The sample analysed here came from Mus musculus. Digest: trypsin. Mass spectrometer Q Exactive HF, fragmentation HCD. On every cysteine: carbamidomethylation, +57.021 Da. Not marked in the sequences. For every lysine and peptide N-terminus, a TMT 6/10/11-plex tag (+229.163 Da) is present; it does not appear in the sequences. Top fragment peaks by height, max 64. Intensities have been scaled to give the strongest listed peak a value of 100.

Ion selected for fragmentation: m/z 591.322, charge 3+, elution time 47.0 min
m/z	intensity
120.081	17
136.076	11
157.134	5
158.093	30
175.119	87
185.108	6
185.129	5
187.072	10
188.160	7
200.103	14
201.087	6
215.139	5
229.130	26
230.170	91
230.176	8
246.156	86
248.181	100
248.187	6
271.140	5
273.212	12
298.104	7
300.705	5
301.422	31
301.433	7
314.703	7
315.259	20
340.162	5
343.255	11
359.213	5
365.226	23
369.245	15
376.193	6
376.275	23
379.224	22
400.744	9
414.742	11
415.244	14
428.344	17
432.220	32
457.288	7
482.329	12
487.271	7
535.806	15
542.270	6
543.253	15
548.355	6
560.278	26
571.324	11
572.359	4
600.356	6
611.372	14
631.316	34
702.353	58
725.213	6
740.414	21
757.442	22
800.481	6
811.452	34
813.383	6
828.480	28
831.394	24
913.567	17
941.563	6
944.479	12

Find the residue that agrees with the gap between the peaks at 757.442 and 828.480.
That is a gap of 71.038, so it matches alanine (A) (residue mass 71.037).

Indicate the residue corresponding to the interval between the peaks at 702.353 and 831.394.
For a gap of 129.041, the match is glutamate (E), with residue mass 129.043.

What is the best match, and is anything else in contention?
RLEEALEAAQGEAR (confident)

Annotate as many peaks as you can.
int. AL-CO = 157.13, y1-NH3 = 158.09, y1 = 175.12, int. AL = 185.13, int. GE = 187.07, int. AQ = 200.10, int. EA = 201.09, y2-NH3 = 229.13, whole tag = 230.17, y2 = 246.16, int. AAQ = 271.14, b3^2 = 314.70, b4^2 = 379.22, b5^2 = 414.74, y4 = 432.22, b2-NH3 = 482.33, b7^2 = 535.81, y5-H2O = 542.27, y5-NH3 = 543.25, y5 = 560.28, b8^2 = 571.32, b3-NH3 = 611.37, y6 = 631.32, y7 = 702.35, b4-NH3 = 740.41, b4 = 757.44, a5 = 800.48, b5-NH3 = 811.45, y8-H2O = 813.38, b5 = 828.48, y8 = 831.39, a6 = 913.57, b6 = 941.56, y9 = 944.48